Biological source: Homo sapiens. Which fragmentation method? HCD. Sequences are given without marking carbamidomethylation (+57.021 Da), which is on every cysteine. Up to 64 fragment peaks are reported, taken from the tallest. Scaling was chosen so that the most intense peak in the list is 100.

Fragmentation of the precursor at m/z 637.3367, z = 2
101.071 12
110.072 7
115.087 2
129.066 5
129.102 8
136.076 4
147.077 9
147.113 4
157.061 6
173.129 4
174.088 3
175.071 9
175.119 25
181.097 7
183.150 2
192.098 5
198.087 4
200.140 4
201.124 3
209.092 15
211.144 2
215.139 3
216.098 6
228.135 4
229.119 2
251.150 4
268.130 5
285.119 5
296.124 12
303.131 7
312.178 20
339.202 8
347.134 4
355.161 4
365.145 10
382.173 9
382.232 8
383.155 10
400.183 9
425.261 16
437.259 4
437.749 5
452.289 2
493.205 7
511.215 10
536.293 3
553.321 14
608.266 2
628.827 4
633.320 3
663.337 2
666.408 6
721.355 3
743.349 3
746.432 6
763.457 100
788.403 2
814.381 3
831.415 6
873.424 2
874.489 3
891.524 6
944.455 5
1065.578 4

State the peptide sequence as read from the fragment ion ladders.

The precursor is at m/z 637.3367, its charge is 2+, and its neutral mass is 1272.659 Da.

In the y series, reading runs from the C-terminus and begins at water plus a proton (19.018):
y1 175.119: +156.101 = R
y2 312.178: +137.059 = H
y3 425.261: +113.083 = L/I
y4 553.321: +128.060 = Q
y5 666.408: +113.087 = L/I
y6 763.457: +97.049 = P
y7 891.524: +128.067 = Q
y9 1065.578: +174.054 = possibly S + S
From the last y ion up to MH+: 208.09 = a gap consistent with A + H

Start at 1.007 (a proton) and follow the b series from the N-terminus:
b2 209.092: +208.085 = a gap consistent with A + H
b3 296.124: +87.032 = S
b4 383.155: +87.031 = S
b5 511.215: +128.060 = Q
b6 608.266: +97.051 = P
b7 721.355: +113.089 = L/I

Sequence with mass gaps: [208.085 Da]SSQPLQLHR. L stands for leucine or isoleucine, which have the same mass.

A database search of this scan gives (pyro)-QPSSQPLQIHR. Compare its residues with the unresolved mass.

208.085 Da is (pyro)-QP, whose residues add up to 208.085.
Peptide mass: 1272.657 Da (calculated).

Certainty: 99%
Explained peaks: 101.071 is immonium Q, 110.072 is immonium H, 147.077 is int SS-CO, 157.061 is int SS-H2O, 175.071 is int SS, 175.119 is y1, 181.097 is a2, 183.150 is int PL-CO, 198.087 is int SQ-H2O, 209.092 is b2, 211.144 is int PL, 216.098 is int SQ, 251.150 is int IH, 268.130 is a3, 285.119 is int SSQ-H2O, 296.124 is b3, 303.131 is int SSQ, 312.178 is y2, 339.202 is int QPL, 355.161 is a4, 365.145 is b4-H2O, 382.232 is y6^2+, 383.155 is b4, 400.183 is int PSSQ, 425.261 is y3, 437.749 is y7-NH3^2+, 452.289 is int PLQI, 493.205 is b5-H2O, 511.215 is b5, 536.293 is y4-NH3, 553.321 is y4, 608.266 is b6, 628.827 is precursor-NH3^2+, 666.408 is y5, 721.355 is b7, 746.432 is y6-NH3, 763.457 is y6, 874.489 is y7-NH3, 891.524 is y7, 1065.578 is y9